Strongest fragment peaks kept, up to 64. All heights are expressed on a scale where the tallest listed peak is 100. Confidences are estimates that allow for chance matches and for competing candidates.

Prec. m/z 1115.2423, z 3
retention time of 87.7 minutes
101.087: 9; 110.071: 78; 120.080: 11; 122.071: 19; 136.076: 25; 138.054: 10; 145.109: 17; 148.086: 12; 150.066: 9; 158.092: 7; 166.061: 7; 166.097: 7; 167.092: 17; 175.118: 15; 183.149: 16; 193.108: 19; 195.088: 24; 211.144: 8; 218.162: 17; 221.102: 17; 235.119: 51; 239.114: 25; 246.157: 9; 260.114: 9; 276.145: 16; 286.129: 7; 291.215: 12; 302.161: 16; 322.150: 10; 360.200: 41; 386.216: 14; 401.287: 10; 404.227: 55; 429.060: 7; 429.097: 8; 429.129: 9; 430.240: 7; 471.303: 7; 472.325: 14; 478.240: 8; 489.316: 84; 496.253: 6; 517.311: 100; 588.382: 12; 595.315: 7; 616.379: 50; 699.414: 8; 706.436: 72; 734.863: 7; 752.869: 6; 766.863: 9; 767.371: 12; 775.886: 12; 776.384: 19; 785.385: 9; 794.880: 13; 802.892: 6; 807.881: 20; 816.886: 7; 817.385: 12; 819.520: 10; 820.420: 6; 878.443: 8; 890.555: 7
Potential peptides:
1) (+144.10)-TTGIVM(+15.99)DSGDGVTHTVPIYEGYALPHAILR 90%
Mods: an iTRAQ 4-plex tag on the N-terminus and oxidation on M6 | Chemical formula: C146[13C]3H235N38[15N]O46S | Calculated monoisotopic mass: 3342.7040 Da | Precursor mass error: +0.3 ppm | Matched intensity: 65% | Backbone bonds with an ion: 12 of 29 | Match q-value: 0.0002
Peak assignments:
immonium H 110.071
immonium Y 136.076
tag ion 145.109
y1-NH3+ 158.092
y1+ 175.118
PI-CO internal 183.149
PI internal 211.144
a1+ 218.162
TH-H2O internal 221.102
PH internal 235.119
TH internal 239.114
b1+ 246.157
b3-H2O+ 386.216
y3+ 401.287
b3+ 404.227
y4+ 472.325
a4+ 489.316
b4+ 517.311
a5+ 588.382
b5+ 616.379
b6-CH4SO+ 699.414
y6+ 706.436
b15-H2O++ 807.881
b15++ 816.886
b15++ M+1 817.385
y7+ 819.520
b7+ 878.443
y8+ 890.555

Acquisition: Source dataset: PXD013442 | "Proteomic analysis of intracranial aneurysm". Material from Homo sapiens was analysed. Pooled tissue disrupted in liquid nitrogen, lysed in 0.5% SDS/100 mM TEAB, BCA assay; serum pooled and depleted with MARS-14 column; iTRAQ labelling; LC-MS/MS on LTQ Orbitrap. The sample: material: brain vessel tissue; groups in itraq mix: control and three intracranial aneurysm subgroups (pooled). Peptides were generated by digestion with trypsin. Recorded with HCD fragmentation (instrument: LTQ Orbitrap).